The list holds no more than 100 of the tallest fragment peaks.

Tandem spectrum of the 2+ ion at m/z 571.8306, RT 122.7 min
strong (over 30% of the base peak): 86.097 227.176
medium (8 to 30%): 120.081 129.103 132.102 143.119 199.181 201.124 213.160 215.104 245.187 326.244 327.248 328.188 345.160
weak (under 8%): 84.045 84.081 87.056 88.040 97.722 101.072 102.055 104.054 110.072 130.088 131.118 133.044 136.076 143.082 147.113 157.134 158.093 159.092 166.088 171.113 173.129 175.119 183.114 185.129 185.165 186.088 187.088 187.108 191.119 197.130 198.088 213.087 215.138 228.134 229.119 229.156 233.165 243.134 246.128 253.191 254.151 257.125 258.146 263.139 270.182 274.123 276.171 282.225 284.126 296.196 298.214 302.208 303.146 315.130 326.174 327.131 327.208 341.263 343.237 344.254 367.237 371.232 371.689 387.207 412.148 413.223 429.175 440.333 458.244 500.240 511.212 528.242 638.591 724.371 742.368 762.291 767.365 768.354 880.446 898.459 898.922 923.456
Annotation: 132.102 y1+ +L, 245.187 y2+ +I, 302.208 y3+ +G, 186.088 b2+ +NA, 315.130 b3+ +E, 429.175 b4+ +N, 528.242 b5+ +V, 742.368 b7+ +IT, 898.459 b9+ +VG, 227.176 y2-H2O+, 412.148 b4-NH3+, 511.212 b5-NH3+, 724.371 b7-H2O+, 880.446 b9-H2O+, 87.056 a1+, 158.093 a2+, 258.146 internal TVG, 270.182 internal VGI, 371.232 internal ITVG, 84.045 imm(E-H2O), 86.097 imm(L/I), 102.055 imm(E)
Proposed sequence: NAENVITVGIL
Probability: 0.90
Modifications: none; Elemental formula: C50H87N13O17; Calculated monoisotopic mass: 1141.6343 Da; Explained intensity: 37%; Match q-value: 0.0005; Source protein: 5'-nucleotidase (NEMVEDRAFT_v1g243427, A7S7S9); Protein positions: 273-283; Protein's organism: Nematostella vectensis; Residues the ladder does not order: N1-A2, I6-T7

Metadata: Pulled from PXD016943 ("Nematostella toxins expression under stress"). The sample was obtained from Nematostella vectensis. The study asks how abiotic stress affects venom (toxin) production in the sea anemone Nematostella vectensis from populations along a latitudinal cline. For proteomics, female polyps from a Massachusetts and a North Carolina population were exposed to a combined stress (heat, salinity, UV) or kept at control conditions, and their proteomes were compared by label-free quantification, with control and stress samples run in pairs and technical triplicates. Experimental condition: material: whole polyps (3 females pooled); strain: North Carolina population; treatment: control (20 °C, normal conditions). The peptides come from proteins digested with trypsin. Spectra were acquired by HCD fragmentation; the instrument was Q Exactive.